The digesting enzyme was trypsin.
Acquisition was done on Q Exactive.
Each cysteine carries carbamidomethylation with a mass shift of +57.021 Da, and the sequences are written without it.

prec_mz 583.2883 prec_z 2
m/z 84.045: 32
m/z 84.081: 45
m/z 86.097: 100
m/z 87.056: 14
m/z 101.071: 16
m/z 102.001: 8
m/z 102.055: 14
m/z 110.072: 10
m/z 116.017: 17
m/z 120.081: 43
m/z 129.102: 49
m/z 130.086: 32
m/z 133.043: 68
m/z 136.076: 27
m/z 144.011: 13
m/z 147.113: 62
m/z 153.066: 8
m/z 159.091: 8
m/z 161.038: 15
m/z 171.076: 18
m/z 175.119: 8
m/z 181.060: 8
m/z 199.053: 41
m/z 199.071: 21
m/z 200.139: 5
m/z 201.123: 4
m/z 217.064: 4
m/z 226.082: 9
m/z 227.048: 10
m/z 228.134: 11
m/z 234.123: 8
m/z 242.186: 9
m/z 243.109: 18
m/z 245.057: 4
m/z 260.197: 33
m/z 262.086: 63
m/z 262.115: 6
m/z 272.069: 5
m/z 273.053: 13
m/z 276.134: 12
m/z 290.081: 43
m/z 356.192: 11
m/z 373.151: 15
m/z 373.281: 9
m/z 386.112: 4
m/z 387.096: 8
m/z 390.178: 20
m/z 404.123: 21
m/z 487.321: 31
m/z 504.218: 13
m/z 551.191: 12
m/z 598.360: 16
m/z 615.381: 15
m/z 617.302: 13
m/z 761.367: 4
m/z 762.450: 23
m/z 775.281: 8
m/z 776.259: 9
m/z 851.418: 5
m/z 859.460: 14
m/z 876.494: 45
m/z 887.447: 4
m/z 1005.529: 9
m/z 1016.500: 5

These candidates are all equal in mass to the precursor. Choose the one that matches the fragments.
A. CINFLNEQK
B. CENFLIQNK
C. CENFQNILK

Answer: C (CENFQNILK).

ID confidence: almost certain, 99%
Interpreted peaks: 84.045 -> imm. E-H2O, 84.081 -> imm. K-NH3, 86.097 -> imm. L/I, 87.056 -> imm. N, 101.071 -> imm. Q, 102.055 -> imm. E, 120.081 -> imm. F, 129.102 -> y1-H2O, 130.086 -> y1-NH3, 133.043 -> a1, 147.113 -> y1, 200.139 -> internal NI-CO, 228.134 -> internal NI, 242.186 -> y2-H2O, 243.109 -> internal QN, 260.197 -> y2, 262.086 -> a2, 272.069 -> b2-H2O, 276.134 -> internal FQ, 290.081 -> b2, 356.192 -> internal QNI, 373.281 -> y3, 386.112 -> b3-H2O, 387.096 -> b3-NH3, 390.178 -> internal NFQ, 404.123 -> b3, 487.321 -> y4, 504.218 -> internal NFQN, 551.191 -> b4, 598.360 -> y5-NH3, 615.381 -> y5, 762.450 -> y6, 775.281 -> b6-H2O, 776.259 -> b6-NH3, 859.460 -> y7-NH3, 876.494 -> y7, 1005.529 -> y8